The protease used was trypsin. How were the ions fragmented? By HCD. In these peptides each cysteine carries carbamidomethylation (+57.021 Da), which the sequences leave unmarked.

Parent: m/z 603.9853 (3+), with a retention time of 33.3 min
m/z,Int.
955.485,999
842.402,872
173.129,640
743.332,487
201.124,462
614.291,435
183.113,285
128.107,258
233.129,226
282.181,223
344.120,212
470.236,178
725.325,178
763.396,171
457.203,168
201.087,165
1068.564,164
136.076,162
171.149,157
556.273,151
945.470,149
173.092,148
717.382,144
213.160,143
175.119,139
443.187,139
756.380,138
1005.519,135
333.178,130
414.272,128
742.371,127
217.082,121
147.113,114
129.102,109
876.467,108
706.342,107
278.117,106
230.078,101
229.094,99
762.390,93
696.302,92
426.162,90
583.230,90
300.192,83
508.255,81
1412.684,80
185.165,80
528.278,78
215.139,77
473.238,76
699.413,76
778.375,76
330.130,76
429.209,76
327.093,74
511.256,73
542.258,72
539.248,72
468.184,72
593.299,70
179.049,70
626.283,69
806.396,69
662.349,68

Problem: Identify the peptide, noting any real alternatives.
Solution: {"VTVVDNNIIVEGSHGEK": 0.99}

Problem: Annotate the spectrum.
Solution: 147.113 is y1, 333.178 is y3, 470.236 is y4, 614.291 is y6, 743.332 is y7, 842.402 is y8, 955.485 is y9, 1068.564 is y10, 706.342 is y13^2, 201.124 is b2, 300.192 is b3, 742.371 is b7, 129.102 is y1-18, 725.325 is y7-18, 183.113 is b2-18, 282.181 is b3-18, 173.129 is a2, 185.165 is int IV-28, 213.160 is int IV, 229.094 is int NN, 230.078 is int DN, 344.120 is int DNN, 443.187 is int VDNN, 457.203 is int DNNI

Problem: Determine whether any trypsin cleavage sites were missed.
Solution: There are none.

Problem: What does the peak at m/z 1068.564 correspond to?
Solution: Identity of m/z 1068.564: y10 - the last 10 residues (IIVEGSHGEK), charge 1+.